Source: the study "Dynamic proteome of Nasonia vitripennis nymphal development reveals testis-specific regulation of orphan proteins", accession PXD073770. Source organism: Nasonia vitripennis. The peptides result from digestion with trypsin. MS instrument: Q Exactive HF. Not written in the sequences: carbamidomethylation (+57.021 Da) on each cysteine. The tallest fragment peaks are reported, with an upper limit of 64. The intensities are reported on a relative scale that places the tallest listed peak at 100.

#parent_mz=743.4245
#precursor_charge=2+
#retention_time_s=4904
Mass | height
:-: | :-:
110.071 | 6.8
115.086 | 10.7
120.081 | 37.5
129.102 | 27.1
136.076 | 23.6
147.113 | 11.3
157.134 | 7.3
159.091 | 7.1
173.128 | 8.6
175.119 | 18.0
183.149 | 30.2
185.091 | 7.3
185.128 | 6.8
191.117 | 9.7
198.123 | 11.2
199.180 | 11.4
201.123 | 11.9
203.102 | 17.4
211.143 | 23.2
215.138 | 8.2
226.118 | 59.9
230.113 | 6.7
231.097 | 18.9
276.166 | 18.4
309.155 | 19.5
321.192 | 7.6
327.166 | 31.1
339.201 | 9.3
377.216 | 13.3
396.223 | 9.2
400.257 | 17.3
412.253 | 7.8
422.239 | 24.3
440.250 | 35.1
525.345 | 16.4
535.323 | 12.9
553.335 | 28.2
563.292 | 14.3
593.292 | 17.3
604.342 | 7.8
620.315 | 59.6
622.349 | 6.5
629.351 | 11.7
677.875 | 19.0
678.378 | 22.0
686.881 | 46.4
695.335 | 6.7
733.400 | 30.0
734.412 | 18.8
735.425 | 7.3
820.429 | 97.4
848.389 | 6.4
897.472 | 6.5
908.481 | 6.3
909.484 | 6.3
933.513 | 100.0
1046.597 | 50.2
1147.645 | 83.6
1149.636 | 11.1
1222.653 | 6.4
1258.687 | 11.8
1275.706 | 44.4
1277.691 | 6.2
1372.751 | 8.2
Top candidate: LPQTLLSIGWTTR (99%)
Modifications: none
Elemental formula: C68H112N18O19
Theoretical neutral mass: 1484.8351 Da
Precursor mass error: -0.4 ppm
Explained intensity: 77%
Source protein: Menorin-like domain-containing protein (100115541, A0A7M7ILL9)
Residues the ladder does not order: none
Fragment annotation: y8 933.513; y7 820.429; y10 1147.645; internal PQ 226.118; y5 620.315; y9 1046.597; y12^2+ 686.881; y11 1275.706; b4 440.250; internal PQT 327.166; a2 183.149; y6 733.400; b5 553.335; b4-H2O 422.239; b2 211.143; y12-H2O^2+ M+1 678.378; internal PQT-H2O 309.155; y12-H2O^2+ 677.875; precursor-H2O^2+ 734.412; y2 276.166; y1 175.119; internal TT 203.102; y4 563.292; y3 377.216; b5-H2O 535.323; internal LS 201.123; y11-NH3 1258.687; y11-H2O^2+ 629.351; internal PQ-CO 198.123; b3 339.201; internal LS-CO 173.128; internal TL 215.138; y12 1372.751; a4 412.253; b3-H2O 321.192; internal TT-H2O 185.091; immonium W 159.091; internal QT 230.113